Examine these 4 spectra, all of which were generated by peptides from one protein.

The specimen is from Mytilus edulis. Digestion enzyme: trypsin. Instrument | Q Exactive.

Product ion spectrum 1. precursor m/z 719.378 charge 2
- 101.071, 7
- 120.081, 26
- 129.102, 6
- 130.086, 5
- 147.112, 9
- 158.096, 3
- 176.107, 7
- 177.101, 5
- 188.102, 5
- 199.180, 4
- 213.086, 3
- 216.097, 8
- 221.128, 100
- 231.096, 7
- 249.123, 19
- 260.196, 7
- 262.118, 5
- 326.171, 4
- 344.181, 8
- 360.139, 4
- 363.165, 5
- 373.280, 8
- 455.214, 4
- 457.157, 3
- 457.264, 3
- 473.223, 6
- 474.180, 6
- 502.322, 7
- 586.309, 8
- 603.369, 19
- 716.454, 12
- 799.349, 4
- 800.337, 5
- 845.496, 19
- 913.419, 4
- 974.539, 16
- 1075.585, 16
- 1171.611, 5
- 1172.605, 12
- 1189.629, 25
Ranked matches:
1) TFNTEEITELLK, 99%
Ion assignments: {"147.112": "y1", "260.196": "y2", "373.280": "y3", "502.322": "y4", "603.369": "y5", "716.454": "y6", "845.496": "y7", "974.539": "y8", "1075.585": "y9", "1189.629": "y10", "249.123": "b2", "363.165": "b3", "129.102": "y1-18", "130.086": "y1-17", "1171.611": "y10-18", "1172.605": "y10-17", "586.309": "y10-18^2", "221.128": "a2", "188.102": "NT-28 internal", "213.086": "TE-18 internal", "216.097": "NT internal", "231.096": "TE internal", "262.118": "FN internal", "326.171": "EIT-18 internal", "344.181": "EIT internal", "360.139": "TEE internal", "457.264": "ITEL internal", "473.223": "TEEI internal", "474.180": "NTEE internal", "120.081": "imm(F)"}

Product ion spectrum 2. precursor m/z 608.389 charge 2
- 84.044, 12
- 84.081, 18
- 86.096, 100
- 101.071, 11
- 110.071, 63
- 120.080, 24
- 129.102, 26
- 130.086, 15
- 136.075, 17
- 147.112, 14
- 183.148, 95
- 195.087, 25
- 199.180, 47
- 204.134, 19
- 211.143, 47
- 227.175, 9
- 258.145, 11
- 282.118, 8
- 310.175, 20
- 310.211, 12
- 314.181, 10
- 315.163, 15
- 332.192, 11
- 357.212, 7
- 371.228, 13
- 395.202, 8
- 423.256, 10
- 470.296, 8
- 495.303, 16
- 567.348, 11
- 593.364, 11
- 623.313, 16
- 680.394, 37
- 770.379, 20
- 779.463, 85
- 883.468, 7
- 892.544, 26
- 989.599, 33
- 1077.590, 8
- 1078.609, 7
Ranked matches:
1) LIPIVSGLLYK, 99%
Ion assignments: {"147.112": "y1", "310.175": "y2", "423.256": "y3", "593.364": "y5", "680.394": "y6", "779.463": "y7", "892.544": "y8", "989.599": "y9", "495.303": "y9^2", "227.175": "b2", "129.102": "y1-18", "130.086": "y1-17", "332.192": "y6-17^2", "199.180": "a2", "183.148": "IP-28 internal", "211.143": "IP internal", "258.145": "SGL internal", "310.211": "PIV internal", "357.212": "IVSG internal", "371.228": "SGLL internal", "567.348": "PIVSGL internal", "84.081": "imm(K-17)", "86.096": "imm(L/I)", "136.075": "imm(Y)"}
Probable second peptide in the scan: HGSLLDFLQGK [z=2] - b2 195.087, y2 204.134, b3 282.118, b4 395.202, b6 623.313, b7 770.379, b8 883.468, y10 1077.590

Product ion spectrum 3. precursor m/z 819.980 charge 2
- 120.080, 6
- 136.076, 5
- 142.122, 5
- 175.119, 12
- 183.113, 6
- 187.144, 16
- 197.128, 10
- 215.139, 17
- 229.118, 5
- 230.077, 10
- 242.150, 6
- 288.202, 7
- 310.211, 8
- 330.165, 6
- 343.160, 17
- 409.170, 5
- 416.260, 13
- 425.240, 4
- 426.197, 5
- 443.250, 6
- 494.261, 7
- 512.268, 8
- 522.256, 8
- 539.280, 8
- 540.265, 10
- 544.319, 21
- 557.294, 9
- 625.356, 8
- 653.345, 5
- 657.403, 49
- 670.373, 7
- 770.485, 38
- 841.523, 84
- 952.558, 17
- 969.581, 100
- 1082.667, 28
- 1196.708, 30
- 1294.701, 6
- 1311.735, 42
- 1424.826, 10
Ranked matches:
1) LTIDNLQAILQQIR, 99%
Ion assignments: {"175.119": "y1", "288.202": "y2", "416.260": "y3", "544.319": "y4", "657.403": "y5", "770.485": "y6", "841.523": "y7", "969.581": "y8", "1082.667": "y9", "1196.708": "y10", "1311.735": "y11", "1424.826": "y12", "215.139": "b2", "443.250": "b4", "557.294": "b5", "670.373": "b6", "952.558": "y8-17", "1294.701": "y11-17", "197.128": "b2-18", "310.211": "b3-18", "425.240": "b4-18", "539.280": "b5-18", "540.265": "b5-17", "653.345": "b6-17", "187.144": "a2", "229.118": "ID internal", "230.077": "DN internal", "242.150": "LQ internal", "330.165": "TID internal", "343.160": "IDN internal"}

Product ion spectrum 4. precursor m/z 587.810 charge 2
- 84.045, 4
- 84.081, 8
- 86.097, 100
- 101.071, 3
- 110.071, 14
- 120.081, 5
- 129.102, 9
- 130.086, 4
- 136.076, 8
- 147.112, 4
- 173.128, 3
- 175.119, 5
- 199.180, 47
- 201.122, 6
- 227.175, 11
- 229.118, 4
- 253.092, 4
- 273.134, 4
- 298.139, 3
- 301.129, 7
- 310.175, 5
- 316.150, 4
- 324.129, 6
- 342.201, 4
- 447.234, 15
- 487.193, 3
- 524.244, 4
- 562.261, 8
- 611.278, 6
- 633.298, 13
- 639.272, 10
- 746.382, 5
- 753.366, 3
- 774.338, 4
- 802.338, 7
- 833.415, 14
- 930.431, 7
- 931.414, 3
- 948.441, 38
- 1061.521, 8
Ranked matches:
1) LLDSLADHYK, 99%
Ion assignments: {"147.112": "y1", "310.175": "y2", "447.234": "y3", "562.261": "y4", "633.298": "y5", "746.382": "y6", "833.415": "y7", "948.441": "y8", "1061.521": "y9", "227.175": "b2", "342.201": "b3", "129.102": "y1-18", "130.086": "y1-17", "930.431": "y8-18", "931.414": "y8-17", "199.180": "a2", "173.128": "SL-28 internal", "201.122": "SL internal", "229.118": "LD internal", "253.092": "DH internal", "273.134": "HY-28 internal", "298.139": "LDS-18 internal", "301.129": "HY internal", "316.150": "LDS internal", "324.129": "ADH internal", "487.193": "ADHY internal", "84.081": "imm(K-17)", "86.097": "imm(L/I)", "110.071": "imm(H)", "136.076": "imm(Y)"}

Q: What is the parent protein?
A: Peroxisomal biogenesis factor 3 (MEDL_11337, A0A8S3QI41).

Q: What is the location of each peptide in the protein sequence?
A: TFNTEEITELLK (85-96), LTIDNLQAILQQIR (203-216), LLDSLADHYK (284-293), LIPIVSGLLYK (314-324).

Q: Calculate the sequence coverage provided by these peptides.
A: They account for 47 of the protein's 364 residues (13%).